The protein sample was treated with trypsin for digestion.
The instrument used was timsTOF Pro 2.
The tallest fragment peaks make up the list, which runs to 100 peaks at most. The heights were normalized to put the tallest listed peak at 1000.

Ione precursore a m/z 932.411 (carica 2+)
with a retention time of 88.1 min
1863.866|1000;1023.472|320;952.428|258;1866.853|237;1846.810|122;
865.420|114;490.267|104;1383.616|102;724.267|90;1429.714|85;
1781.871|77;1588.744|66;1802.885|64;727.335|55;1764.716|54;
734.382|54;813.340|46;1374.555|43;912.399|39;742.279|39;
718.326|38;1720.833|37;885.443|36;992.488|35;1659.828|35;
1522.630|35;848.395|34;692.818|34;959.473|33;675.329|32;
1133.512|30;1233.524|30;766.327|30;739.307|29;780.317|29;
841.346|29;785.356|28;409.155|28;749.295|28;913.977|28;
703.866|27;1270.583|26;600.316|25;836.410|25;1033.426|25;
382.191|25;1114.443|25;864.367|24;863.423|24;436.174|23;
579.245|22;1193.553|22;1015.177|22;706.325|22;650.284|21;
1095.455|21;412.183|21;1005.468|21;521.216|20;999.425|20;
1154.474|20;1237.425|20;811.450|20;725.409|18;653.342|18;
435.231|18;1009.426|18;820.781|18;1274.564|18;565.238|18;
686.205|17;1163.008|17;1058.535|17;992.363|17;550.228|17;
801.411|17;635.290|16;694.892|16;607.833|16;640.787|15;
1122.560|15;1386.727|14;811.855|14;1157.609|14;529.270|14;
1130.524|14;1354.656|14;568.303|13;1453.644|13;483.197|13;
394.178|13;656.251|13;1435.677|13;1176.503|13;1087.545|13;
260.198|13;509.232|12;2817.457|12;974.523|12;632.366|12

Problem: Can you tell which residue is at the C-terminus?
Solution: That is arginine (R).

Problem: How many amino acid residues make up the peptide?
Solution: A total of 16 residues.

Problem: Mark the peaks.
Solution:
490.27: y4
865.42: y7 +DM(+15.99)I
952.43: y8 +S
1023.47: y9 +A
1122.56: y10 +V
635.29: y11^2 +M(+15.99)
1383.62: y12 +N
742.28: b6
841.35: b7 +V
912.40: b8 +A
999.43: b9 +S
1114.44: b10 +D
1374.56: b12 +M(+15.99)I
801.41: y7-CH4SO
848.40: y7-NH3
959.47: y9-CH4SO
1005.47: y9-H2O
1058.54: y10-CH4SO
785.36: y14-H2O^2
724.27: b6-H2O
409.16: int. FNM(+15.99)

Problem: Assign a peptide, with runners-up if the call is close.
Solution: EFGFNM(+15.99)VASDM(+15.99)ISLDR, high, 99%

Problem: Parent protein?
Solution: N-acetylgalactosaminyltransferase 7 (GALNT7, Q86SF2), residues 172 to 187.